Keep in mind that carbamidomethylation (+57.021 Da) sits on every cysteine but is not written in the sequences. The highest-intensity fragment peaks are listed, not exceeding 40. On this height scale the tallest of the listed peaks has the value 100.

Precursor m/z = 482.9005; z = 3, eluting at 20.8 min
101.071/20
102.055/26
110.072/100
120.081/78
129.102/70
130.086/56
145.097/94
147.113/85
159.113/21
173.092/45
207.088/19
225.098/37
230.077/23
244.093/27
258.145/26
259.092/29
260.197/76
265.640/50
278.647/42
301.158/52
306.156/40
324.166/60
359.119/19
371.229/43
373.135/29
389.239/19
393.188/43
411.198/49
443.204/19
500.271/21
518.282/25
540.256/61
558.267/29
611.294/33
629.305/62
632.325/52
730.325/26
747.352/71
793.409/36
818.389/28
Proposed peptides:
1. SVHSFAADNEELK: very likely, 95%
PTMs: none | Molecular formula: C62H95N17O23 | Monoisotopic mass: 1445.6787 Da | Matched intensity: 79% | Cleavages seen: 10 of 12 | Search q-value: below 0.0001 | Species: Mus musculus | Neutral mass: 1445.680 Da
Marked peaks:
ion	m/z
immonium E	102.055
immonium H	110.072
immonium F	120.081
y(1)-H2O	129.102
y(1)-NH3	130.086
y(1)	147.113
a(2)	159.113
internal HS-H2O	207.088
internal HS	225.098
internal DN	230.077
internal NE	244.093
internal EE	259.092
y(2)	260.197
b(3)-H2O	306.156
b(3)	324.166
internal DNE	359.119
y(3)-H2O	371.229
internal NEE	373.135
y(3)	389.239
b(4)-H2O	393.188
b(4)	411.198
internal HSFA	443.204
y(4)-H2O	500.271
y(4)	518.282
b(5)-H2O	540.256
b(5)	558.267
b(6)-H2O	611.294
b(6)	629.305
y(5)	632.325
y(6)-NH3	730.325
y(6)	747.352
y(7)	818.389

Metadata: Sample origin: Mus musculus. Experimental condition: fraction: SAX fraction pH 3. Proteins were digested with trypsin. Ion dissociation was performed by HCD.